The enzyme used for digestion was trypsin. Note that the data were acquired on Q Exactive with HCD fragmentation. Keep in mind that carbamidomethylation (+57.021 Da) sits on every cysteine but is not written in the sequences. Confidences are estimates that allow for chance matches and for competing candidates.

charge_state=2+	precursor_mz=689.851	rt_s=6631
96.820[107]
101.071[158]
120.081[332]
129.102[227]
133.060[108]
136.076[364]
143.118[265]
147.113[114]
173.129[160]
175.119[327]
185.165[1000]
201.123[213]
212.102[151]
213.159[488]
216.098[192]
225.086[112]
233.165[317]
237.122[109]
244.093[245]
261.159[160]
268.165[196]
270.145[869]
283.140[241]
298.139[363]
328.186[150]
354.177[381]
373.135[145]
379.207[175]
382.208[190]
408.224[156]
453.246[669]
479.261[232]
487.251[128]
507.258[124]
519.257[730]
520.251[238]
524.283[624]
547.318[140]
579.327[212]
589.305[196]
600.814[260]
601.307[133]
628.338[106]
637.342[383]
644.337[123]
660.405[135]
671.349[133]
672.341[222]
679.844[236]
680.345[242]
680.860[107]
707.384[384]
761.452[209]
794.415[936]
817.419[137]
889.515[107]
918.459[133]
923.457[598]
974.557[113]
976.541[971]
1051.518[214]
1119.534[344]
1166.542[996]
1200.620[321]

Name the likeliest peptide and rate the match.
IVDQESGASLGFR (confidence 99%)

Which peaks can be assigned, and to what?
101.071: immonium Q, 120.081: immonium F, 175.119: y1, 185.165: a2, 213.159: b2, 216.098: internal SGA, 328.186: b3, 373.135: internal DQE, 379.207: y3, 579.327: y5, 707.384: y7, 794.415: y8, 923.457: y9, 1051.518: y10, 1166.542: y11

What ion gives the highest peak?
m/z 185.165 corresponds to a2, i.e. the first 2 residues (IV), charge 1+, minus CO.

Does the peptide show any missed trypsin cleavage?
No missed sites.

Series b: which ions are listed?
b2 and b3.

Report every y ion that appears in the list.
y1, y3, y5, y7, y8, y9, y10 and y11.